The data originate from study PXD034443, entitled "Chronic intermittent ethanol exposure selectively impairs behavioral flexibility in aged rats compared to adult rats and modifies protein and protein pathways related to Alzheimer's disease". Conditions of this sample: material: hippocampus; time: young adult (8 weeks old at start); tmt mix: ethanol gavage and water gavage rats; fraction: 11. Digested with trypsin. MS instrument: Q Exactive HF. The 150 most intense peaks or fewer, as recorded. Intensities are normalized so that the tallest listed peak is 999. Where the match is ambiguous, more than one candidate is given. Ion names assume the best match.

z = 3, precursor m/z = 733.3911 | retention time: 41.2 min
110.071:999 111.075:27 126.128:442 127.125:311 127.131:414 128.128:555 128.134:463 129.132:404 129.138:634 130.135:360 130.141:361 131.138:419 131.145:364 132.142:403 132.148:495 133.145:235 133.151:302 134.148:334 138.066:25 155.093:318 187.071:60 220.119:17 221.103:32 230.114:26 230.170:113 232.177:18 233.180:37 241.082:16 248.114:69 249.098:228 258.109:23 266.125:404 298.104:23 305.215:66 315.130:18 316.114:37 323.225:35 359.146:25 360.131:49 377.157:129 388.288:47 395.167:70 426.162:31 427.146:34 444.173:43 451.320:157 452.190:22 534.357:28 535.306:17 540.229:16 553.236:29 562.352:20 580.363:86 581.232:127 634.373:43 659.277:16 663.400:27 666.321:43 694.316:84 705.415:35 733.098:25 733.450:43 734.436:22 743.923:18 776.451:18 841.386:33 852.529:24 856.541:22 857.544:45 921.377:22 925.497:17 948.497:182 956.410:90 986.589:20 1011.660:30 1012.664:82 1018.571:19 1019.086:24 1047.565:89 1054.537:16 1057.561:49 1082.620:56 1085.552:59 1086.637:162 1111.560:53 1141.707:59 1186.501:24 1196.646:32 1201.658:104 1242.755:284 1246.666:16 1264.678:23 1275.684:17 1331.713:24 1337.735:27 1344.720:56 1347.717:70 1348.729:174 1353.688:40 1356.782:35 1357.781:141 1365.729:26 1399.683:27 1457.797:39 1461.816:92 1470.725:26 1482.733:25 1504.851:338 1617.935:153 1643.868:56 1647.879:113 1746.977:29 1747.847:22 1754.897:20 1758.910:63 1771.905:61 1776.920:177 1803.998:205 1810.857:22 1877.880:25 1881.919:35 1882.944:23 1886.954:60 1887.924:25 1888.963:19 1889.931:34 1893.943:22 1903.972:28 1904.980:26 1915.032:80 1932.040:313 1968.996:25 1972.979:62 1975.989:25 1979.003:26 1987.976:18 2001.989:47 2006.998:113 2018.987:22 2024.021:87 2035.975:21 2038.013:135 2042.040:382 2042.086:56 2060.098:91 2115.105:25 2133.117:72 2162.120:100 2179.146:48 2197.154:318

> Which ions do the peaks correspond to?
110.071 → immonium H
111.075 → immonium H isotope
126.128 → reporter ion
127.125 → reporter ion
127.131 → reporter ion
128.128 → reporter ion
128.134 → reporter ion
129.132 → reporter ion
129.138 → reporter ion
130.135 → reporter ion
130.141 → reporter ion
131.138 → reporter ion
131.145 → reporter ion
132.142 → reporter ion
132.148 → reporter ion
133.145 → reporter ion
133.151 → reporter ion
134.148 → reporter ion
187.071 → int(EG)
230.114 → int(QE-CO)
248.114 → b2-H2O+
249.098 → b2-NH3+
258.109 → int(QE)
266.125 → b2+
298.104 → int(EGE-H2O)
305.215 → intact tag
315.130 → int(QEG)
316.114 → int(EGE)
377.157 → b3-H2O+
395.167 → b3+
444.173 → int(QEGE)
451.320 → y1+
452.190 → b4+
553.236 → a5+
562.352 → y2-H2O+
580.363 → y2+
581.232 → b5+
663.400 → int(TEK[+304.2071])
666.321 → a6+
694.316 → b6+
743.923 → y7-H2O++
841.386 → b7+
956.410 → b8+
1012.664 → y3+
1141.707 → y4+
1186.501 → b10+
1242.755 → y5+
1357.781 → y6+
1504.851 → y7+
1617.935 → y8+
1746.977 → y9+
1747.847 → b12+
1803.998 → y10+
1915.032 → y11-H2O+

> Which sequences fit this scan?
1) HQEGEIFDTEK[+304.2071]EK[+304.2071] [almost certain, 99%]